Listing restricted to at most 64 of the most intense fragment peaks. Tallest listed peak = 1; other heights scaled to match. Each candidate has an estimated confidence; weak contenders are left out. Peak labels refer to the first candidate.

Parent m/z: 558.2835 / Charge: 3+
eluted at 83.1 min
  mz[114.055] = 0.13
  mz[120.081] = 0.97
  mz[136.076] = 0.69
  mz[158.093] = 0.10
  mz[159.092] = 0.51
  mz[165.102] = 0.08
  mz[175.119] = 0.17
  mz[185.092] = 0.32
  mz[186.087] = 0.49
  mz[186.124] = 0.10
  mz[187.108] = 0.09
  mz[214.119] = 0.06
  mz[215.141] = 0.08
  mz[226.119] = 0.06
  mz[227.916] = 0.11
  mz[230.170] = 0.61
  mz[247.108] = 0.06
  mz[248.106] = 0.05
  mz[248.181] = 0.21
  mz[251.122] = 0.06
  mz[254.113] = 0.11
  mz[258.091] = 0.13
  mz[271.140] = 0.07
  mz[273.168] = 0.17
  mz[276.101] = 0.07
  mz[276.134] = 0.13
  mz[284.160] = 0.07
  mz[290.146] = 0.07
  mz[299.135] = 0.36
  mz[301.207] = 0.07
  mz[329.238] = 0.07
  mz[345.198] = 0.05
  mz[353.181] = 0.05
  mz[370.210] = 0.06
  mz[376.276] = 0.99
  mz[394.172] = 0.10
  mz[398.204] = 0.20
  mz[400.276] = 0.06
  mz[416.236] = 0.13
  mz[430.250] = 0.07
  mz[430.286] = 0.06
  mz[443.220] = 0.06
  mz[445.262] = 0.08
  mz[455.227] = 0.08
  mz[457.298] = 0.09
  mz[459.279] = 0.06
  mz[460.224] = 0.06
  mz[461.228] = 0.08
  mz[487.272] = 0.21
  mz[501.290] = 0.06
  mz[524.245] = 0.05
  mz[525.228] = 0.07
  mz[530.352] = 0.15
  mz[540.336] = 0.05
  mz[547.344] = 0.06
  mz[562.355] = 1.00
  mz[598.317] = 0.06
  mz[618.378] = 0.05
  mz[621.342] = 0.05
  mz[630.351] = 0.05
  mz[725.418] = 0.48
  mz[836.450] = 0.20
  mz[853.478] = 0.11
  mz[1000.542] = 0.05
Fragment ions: 376.276 -> y1, 562.355 -> y2, 725.418 -> y3, 853.478 -> y4, 1000.542 -> y5, 114.055 -> b1, 185.092 -> b2, 299.135 -> b3, 398.204 -> b4, 455.227 -> b5, 273.168 -> y2-NH3^2, 836.450 -> y4-NH3, 524.245 -> b6-H2O, 525.228 -> b6-NH3, 271.140 -> a3, 370.210 -> a4, 158.093 -> AN-CO internal, 186.087 -> AN internal, 186.124 -> NV-CO internal, 214.119 -> NV internal, 258.091 -> GSM-H2O internal, 276.101 -> GSM internal, 276.134 -> FQ internal, 120.081 -> F immonium, 136.076 -> Y immonium, 159.092 -> W immonium, 230.170 -> whole tag
Top hit: (ac)-AANVGSMFQYWK(tmt) (near certain, 99%)
Modifications: acetylation on the N-terminus and a TMT 6/10/11-plex tag on K12
Molecular formula: C75[13C]4H114N17[15N]O20S
Mass error: +0.3 ppm
Intensity explained: 73%
Backbone bonds with an ion: 10 of 11
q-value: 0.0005

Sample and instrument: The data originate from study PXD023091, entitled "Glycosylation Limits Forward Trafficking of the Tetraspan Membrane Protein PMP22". Origin (species): Homo sapiens. Experimental condition: strain: HEK293; material: cell lysate; treatment: anti-myc co-immunoprecipitation (PMP22 bait); extract: anti-myc immunoprecipitate; method: TMT 6-plex, MudPIT LC-MS/MS. Digestion protease: trypsin. The technique used to fragment the peptides was HCD.